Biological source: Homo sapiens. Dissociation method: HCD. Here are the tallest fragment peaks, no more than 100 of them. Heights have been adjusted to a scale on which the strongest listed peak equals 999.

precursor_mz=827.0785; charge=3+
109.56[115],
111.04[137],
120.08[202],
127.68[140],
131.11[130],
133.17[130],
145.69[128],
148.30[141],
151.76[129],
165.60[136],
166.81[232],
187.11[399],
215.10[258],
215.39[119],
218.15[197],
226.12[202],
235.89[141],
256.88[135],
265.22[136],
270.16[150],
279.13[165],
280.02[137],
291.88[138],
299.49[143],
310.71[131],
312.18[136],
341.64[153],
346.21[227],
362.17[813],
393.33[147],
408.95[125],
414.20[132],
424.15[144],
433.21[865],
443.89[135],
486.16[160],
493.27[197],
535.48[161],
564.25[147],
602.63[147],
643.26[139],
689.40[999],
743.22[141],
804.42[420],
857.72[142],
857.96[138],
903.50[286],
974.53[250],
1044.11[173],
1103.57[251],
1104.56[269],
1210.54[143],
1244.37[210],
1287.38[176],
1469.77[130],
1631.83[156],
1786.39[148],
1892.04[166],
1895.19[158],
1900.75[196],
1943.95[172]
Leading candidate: DVFAMPQSGTGVSVEAVDPVFQAK
Probability: 99%
Modifications: none
Elemental formula: C110H171N27O36S
Mass error: +1.4 ppm
Species: Homo sapiens
Assignments:
y2 218.15
y3 346.21
y4 493.27
y6 689.40
y7 804.42
y8 903.50
y9 974.53
y10 1103.57
b2 215.10
b3 362.17
b4 433.21
b5 564.25
a2 187.11
internal PQ 226.12
immonium F 120.08